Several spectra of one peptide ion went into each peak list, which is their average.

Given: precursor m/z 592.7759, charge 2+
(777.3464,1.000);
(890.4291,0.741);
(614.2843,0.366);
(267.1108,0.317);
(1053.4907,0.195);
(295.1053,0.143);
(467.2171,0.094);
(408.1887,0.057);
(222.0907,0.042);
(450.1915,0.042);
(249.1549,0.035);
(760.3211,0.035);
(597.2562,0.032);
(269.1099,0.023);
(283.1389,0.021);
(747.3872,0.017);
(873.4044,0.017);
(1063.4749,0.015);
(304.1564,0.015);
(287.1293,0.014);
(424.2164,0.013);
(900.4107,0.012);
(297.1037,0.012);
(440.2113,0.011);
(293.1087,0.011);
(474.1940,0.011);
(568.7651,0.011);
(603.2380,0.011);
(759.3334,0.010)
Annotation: y2 = 304.1564; y3 = 467.2171; y4 = 614.2843; y5 = 777.3464; y6 = 890.4291; y7 = 1053.4907; b2 = 295.1053; b3 = 408.1887; y2-NH3 = 287.1293; y3-NH3 = 450.1915; y4-NH3 = 597.2562; y5-H2O = 759.3334; y5-NH3 = 760.3211; y6-NH3 = 873.4044; a2 = 267.1108; YE internal = 293.1087; IYF internal = 424.2164; YIY internal = 440.2113; YFY internal = 474.1940; YFYE internal = 603.2380
Peptide call: MYIYFYER
Probability: 99%
Runners-up: none close
Modified residues: none
Chemical formula: C58H77N11O14S
Monoisotopic mass: 1183.5372 Da
Matched intensity: 94%

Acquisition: The sample was prepared from Zea mays. Method used for fragmentation: CID.